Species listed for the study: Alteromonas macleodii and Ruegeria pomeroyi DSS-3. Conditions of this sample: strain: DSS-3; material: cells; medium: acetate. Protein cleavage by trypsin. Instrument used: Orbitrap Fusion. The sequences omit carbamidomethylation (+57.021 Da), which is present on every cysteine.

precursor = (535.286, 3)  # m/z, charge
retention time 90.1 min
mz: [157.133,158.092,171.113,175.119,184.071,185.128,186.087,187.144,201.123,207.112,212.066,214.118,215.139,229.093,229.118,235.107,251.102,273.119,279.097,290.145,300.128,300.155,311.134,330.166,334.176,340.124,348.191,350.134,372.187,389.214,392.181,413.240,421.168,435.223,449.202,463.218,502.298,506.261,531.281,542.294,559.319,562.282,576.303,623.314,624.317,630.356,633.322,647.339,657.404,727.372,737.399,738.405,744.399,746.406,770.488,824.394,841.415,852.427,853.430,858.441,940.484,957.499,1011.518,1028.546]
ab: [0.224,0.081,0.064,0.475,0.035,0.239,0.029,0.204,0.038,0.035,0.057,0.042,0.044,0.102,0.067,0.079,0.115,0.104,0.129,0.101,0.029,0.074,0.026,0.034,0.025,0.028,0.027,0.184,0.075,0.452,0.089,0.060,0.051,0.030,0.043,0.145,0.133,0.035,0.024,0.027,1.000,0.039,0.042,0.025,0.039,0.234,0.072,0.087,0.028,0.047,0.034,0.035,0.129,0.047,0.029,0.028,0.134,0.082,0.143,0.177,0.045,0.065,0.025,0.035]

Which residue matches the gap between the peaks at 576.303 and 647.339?
Peak-to-peak difference 71.036; matches alanine (A), residue mass 71.037.

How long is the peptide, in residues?
The peptide is 15 residues long.

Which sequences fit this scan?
{"LAIDYAVNNAGIVDR": "almost certain"}

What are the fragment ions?
175.119 -> y1+ +R, 290.145 -> y2+ +D, 389.214 -> y3+ +V, 502.298 -> y4+ +I, 559.319 -> y5+ +G, 630.356 -> y6+ +A, 744.399 -> y7+ +N, 858.441 -> y8+ +N, 1028.546 -> y10+ +AV, 185.128 -> b2+ +LA, 413.240 -> b4+ +ID, 576.303 -> b5+ +Y, 647.339 -> b6+ +A, 746.406 -> b7+ +V, 158.092 -> y1-NH3+, 273.119 -> y2-NH3+, 372.187 -> y3-NH3+, 542.294 -> y5-NH3+, 727.372 -> y7-NH3+, 841.415 -> y8-NH3+, 940.484 -> y9-NH3+, 1011.518 -> y10-NH3+, 506.261 -> y10-NH3++, 157.133 -> a2+, 171.113 -> int AV, 186.087 -> int NA, 201.123 -> int ID-CO, 207.112 -> int YA-CO, 214.118 -> int VN, 229.093 -> int NN, 229.118 -> int ID, 235.107 -> int YA, 251.102 -> int DY-CO, 279.097 -> int DY, 300.128 -> int NNA, 300.155 -> int AID, 334.176 -> int YAV, 350.134 -> int DYA, 392.181 -> int IDY, 449.202 -> int DYAV, 463.218 -> int AIDY

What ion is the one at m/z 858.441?
The peak at m/z 858.441 is the ion y8+, which here means the last 8 residues (NNAGIVDR), charge 1+.

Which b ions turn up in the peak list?
b2, b4, b5, b6 and b7.